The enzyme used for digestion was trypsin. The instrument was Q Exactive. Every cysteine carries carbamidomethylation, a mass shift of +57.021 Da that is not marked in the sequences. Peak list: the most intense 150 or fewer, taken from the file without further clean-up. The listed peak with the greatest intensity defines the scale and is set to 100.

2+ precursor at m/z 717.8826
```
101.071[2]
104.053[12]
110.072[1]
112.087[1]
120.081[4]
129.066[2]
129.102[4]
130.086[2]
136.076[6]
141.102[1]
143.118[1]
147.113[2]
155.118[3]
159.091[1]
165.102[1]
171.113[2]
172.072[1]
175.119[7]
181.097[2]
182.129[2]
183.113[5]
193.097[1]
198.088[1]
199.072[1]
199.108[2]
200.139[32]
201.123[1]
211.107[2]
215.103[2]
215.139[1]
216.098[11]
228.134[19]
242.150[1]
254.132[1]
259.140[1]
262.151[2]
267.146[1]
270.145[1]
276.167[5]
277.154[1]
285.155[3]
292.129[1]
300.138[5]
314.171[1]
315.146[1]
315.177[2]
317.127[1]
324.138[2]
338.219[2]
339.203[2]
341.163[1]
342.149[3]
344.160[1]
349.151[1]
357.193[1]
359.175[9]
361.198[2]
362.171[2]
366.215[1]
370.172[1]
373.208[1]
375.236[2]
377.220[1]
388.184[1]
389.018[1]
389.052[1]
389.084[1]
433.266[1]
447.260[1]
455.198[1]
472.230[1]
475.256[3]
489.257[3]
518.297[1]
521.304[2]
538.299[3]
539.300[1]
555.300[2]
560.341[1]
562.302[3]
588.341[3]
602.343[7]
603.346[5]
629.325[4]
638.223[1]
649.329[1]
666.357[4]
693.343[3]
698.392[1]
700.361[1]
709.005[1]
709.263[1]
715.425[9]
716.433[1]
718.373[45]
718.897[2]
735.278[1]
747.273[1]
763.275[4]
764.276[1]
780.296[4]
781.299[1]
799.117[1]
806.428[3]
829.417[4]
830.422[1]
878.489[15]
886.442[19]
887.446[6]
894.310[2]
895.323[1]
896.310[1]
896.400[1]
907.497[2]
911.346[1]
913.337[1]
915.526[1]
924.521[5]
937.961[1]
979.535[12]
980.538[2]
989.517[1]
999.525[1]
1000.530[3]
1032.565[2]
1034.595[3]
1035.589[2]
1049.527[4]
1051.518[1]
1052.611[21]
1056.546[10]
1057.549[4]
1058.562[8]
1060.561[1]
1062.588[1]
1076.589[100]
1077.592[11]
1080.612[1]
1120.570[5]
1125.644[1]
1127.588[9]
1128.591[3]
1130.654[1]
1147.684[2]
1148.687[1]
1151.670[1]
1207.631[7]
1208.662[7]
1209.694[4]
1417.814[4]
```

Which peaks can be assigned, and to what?
mz,ion
101.071,immonium Q
104.053,immonium M
112.087,immonium R-NH3
136.076,immonium Y
159.091,immonium W
171.113,int. PT-CO
175.119,y1
181.097,int. PT-H2O
199.108,int. PT
200.139,a2
211.107,b2-NH3
228.134,b2
242.150,int. LQ
277.154,int. YL
315.146,int. QW
341.163,b3-H2O
342.149,b3-NH3
344.160,int. PTY-H2O
359.175,b3
361.198,y2
362.171,int. PTY
472.230,y3-NH3
475.256,int. PTYL
489.257,y3
518.297,int. YLLQ
588.341,int. PTYLL
602.343,y4
603.346,y4 13C
698.392,y5-NH3
715.425,y5
716.433,y5 13C
878.489,y6
979.535,y7
980.538,y7 13C
1056.546,b9-H2O
1057.549,b9-H2O 13C
1076.589,y8
1077.592,y8 13C
1207.631,y9

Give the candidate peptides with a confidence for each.
* NLMPTYLLQWR 99%
Likely also present: FCTDNAAMIAGLGYQYLSR, charge 3, m/z 717.67; its peaks: y2 262.151, y3 375.236, y4 538.299, b5 638.223, y5 666.357, b6 709.263, b7 780.296, y6 829.417, y7 886.442, y8 999.525, y10 1127.588